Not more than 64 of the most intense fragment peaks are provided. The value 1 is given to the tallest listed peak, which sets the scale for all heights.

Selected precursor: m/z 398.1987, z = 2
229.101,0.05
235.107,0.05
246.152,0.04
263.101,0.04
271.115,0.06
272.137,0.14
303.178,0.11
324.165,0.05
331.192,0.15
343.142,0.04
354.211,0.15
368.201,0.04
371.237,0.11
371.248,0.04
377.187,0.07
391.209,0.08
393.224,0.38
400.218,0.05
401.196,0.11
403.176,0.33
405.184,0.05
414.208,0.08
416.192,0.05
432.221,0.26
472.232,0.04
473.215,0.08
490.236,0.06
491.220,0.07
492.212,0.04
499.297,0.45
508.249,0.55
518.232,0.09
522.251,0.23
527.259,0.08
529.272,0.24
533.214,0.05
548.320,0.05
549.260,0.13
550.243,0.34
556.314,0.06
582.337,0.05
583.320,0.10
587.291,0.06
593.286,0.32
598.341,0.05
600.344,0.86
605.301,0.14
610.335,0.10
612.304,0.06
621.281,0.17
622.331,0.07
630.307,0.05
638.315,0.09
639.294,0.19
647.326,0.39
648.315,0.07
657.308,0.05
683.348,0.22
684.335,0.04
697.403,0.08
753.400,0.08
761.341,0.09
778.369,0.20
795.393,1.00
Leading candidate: SSLDFAR
Match confidence: 80%
Explained peaks: 795.393 -> parent | 508.249 -> y4 | 393.224 -> y3 | 550.243 -> b5 | 403.176 -> b4 | 593.286 -> a6 | 522.251 -> a5 | 621.281 -> b6 | 491.220 -> y4-NH3 | 490.236 -> y4-H2O | 246.152 -> y2

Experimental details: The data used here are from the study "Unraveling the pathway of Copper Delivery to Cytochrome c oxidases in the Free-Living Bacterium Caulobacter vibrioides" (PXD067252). Sample source (organism): Caulobacter vibrioides NA1000. Sample conditions: strain: NA1000; material: whole cells. Enzyme used for proteolysis: trypsin. Mass spectrometer: timsTOF Pro.